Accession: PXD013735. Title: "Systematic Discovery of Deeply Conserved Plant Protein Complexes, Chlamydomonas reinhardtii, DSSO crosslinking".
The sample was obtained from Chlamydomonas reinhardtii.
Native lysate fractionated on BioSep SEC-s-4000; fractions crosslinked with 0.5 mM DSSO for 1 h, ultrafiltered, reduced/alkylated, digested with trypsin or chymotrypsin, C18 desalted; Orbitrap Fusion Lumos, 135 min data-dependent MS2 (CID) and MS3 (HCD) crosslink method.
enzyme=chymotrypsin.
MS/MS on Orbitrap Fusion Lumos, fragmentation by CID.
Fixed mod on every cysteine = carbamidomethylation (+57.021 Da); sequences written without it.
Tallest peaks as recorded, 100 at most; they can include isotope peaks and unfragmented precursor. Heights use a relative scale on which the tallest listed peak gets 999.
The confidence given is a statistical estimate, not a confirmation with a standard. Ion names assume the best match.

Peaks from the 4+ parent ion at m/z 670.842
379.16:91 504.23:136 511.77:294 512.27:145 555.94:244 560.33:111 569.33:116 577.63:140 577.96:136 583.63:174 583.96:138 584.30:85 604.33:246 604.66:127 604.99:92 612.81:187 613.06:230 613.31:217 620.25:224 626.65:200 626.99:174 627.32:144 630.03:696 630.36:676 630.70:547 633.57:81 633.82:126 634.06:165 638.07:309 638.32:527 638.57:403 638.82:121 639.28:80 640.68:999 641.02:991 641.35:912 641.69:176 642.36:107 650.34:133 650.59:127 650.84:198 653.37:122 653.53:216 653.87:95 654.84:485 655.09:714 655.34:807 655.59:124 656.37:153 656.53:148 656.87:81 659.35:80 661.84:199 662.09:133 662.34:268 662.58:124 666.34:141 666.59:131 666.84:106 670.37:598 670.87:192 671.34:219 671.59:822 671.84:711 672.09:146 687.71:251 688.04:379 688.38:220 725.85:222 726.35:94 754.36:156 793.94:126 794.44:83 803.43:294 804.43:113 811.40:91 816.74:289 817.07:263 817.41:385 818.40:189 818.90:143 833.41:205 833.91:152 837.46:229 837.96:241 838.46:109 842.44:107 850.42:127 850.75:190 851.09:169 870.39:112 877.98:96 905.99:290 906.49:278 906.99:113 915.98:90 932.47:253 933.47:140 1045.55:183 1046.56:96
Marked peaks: 803.43 [y7], 932.47 [y8 +E], 1045.55 [y9 +L], 793.94 [y15^2], 837.46 [y16^2 +S], 905.99 [y17^2 +H], 604.33 [y17^3], 687.71 [y19^3 +HL], 620.25 [b6], 379.16 [b7^2 +H], 870.39 [b8 +L], 504.23 [b9^2 +H], 725.85 [b14^2], 754.36 [b15^2 +G], 583.63 [b17^3 +KL], 626.65 [b18^3 +E], 816.74 [b23^3], 850.42 [b24^3 +T], 656.37 [y12-H2O^2], 654.84 [precursor-CH4SO^4], 666.34 [precursor-H2O^4], 666.59 [precursor-NH3^4], 583.96 [b17^3+i], 584.30 [b17^3+2i], 604.66 [y17^3+i], 604.99 [y17^3+2i], 626.99 [b18^3+i], 627.32 [b18^3+2i], 655.09 [precursor-CH4SO^4+i], 655.34 [precursor-CH4SO^4+2i], 655.59 [precursor-CH4SO^4+3i], 656.87 [y12-H2O^2+i], 666.84 [precursor-NH3^4+i], 688.04 [y19^3+i], 688.38 [y19^3+2i], 726.35 [b14^2+i], 794.44 [y15^2+i], 804.43 [y7+i], 817.07 [b23^3+i], 817.41 [b23^3+2i], 837.96 [y16^2+i], 838.46 [y16^2+2i], 850.75 [b24^3+i], 851.09 [b24^3+2i], 906.49 [y17^2+i], 906.99 [y17^2+2i], 933.47 [y8+i], 1046.56 [y9+i]
Putative IDs:
- RM[+15.9949]SGGDHLHSGTVVGKLEGEREVTL - 99%
Modifications: oxidation on M2 | Calculated mass: 2679.3399 Da | Matched intensity: 41% | Taxon: Chlamydomonas reinhardtii | Order not shown by the fragments: R1-D6, G11-V14, G19-V23